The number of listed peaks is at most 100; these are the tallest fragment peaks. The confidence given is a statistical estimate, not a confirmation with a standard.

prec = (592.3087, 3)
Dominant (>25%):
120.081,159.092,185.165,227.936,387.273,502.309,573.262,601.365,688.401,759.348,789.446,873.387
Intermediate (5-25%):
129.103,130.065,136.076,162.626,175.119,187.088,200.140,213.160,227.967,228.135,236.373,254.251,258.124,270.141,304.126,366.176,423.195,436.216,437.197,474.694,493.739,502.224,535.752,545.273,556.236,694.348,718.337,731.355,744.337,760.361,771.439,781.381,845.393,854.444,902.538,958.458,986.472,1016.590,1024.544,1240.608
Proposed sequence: SREEAWNLTSVDLVR 0.99
Modifications: none; Formula: C76H123N23O26; Calculated monoisotopic mass: 1773.9010 Da; Precursor error: +1.9 ppm; Cleavages seen: 9 of 14; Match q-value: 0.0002
Marked peaks: y1 (175.119) | y3 (387.273) | y5 (601.365) | y6 (688.401) | y7 (789.446) | y8 (902.538) | y9 (1016.590) | b4 (502.224) | b5 (573.262) | b6 (759.348) | b7 (873.387) | b7(2+) (437.197) | b8 (986.472) | b8(2+) (493.739) | y7-18 (771.439) | b5-17 (556.236) | b9-17(2+) (535.752) | a5 (545.273) | a7 (845.393) | int LV-28 (185.165) | int NL-28 (200.140) | int LV (213.160) | int NL (228.135) | int AW (258.124) | immonium W (159.092)

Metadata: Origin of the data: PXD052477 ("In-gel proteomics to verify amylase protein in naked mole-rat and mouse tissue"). Species in the dataset: Mus musculus and Heterocephalus glaber. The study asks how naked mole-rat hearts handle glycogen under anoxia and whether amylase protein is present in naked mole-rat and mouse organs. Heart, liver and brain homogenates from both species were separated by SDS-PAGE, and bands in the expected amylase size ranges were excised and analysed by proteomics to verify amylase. Sample conditions: extract: in-gel tryptic digest. Proteolysis was carried out with trypsin. Precursors were fragmented using HCD; instrument: Orbitrap Exploris 480.